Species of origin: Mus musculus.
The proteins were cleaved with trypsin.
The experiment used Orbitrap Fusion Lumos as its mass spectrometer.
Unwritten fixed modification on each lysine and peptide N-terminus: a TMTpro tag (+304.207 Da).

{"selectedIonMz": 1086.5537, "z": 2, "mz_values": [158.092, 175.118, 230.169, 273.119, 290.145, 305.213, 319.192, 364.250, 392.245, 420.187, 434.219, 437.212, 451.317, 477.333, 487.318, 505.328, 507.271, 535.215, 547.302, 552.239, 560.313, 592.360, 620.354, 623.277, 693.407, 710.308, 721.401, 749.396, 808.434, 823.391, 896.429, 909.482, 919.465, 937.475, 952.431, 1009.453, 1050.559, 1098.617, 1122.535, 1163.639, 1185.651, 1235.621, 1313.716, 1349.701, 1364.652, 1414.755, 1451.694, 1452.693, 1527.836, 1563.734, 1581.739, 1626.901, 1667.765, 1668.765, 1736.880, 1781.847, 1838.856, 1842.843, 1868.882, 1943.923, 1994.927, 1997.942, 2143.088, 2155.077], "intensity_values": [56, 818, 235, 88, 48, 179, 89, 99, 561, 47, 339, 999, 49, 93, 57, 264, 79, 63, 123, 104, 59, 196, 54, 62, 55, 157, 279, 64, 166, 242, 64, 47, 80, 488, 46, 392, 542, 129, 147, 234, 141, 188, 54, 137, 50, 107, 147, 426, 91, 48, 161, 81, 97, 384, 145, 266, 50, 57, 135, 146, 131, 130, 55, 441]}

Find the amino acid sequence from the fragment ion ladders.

For precursor m/z 1086.5537 and charge 2+: neutral mass 2171.093 Da.

y ladder as read from the C-terminus, with water plus a proton (19.018) as the base:
y1 175.118: +156.100 = R
y2 290.145: +115.027 = D
y3 437.212: +147.067 = F
y4 552.239: +115.027 = D
y5 623.277: +71.038 = A
y6 710.308: +87.031 = S
y7 823.391: +113.083 = L/I
y8 952.431: +129.040 = E
y9 1009.453: +57.022 = G
y10 1122.535: +113.082 = L/I
y11 1235.621: +113.086 = L/I
y12 1364.652: +129.031 = E
y13 1451.694: +87.042 = S
y15 1667.765: +216.071 = possibly D + T, or E + S (order not shown)
The last y ion falls 504.34 short of MH+, which corresponds to possibly L/I + S, or T + V, after taking off the terminal +304.21 (order not shown)

We read the b series from the N-terminus, starting from a proton (1.007):
b1 392.245: +391.238 = S with the terminal +304.21
b2 505.328: +113.083 = L/I
b3 592.360: +87.032 = S
b4 721.401: +129.041 = E
b5 808.434: +87.033 = S
b6 937.475: +129.041 = E
b7 1050.559: +113.084 = L/I
b8 1163.639: +113.080 = L/I
b? 1349.701: +186.062 = possibly W, or A + D, or E + G (order not shown)

Peptide matched to the spectrum: SLSESELIGELSADFDR, computed mass 2171.092 Da. The steps do not tell L from I, so the letters chosen there are not shown by the ladders.

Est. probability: 0.99
Assigned peaks:
ion	m/z
y1-NH3	158.092
y1	175.118
y2-NH3	273.119
y2	290.145
tag ion	305.213
a1	364.250
b1	392.245
y3-NH3	420.187
y3	437.212
a2	477.333
b2-H2O	487.318
b2	505.328
y4-NH3	535.215
y4	552.239
b3	592.360
y5	623.277
a4	693.407
y6	710.308
b4	721.401
b5	808.434
y7	823.391
a6	909.482
b6-H2O	919.465
b6	937.475
y8	952.431
y9	1009.453
b7	1050.559
y10	1122.535
b8	1163.639
y11	1235.621
b10	1349.701
y12	1364.652
y13	1451.694
y15	1667.765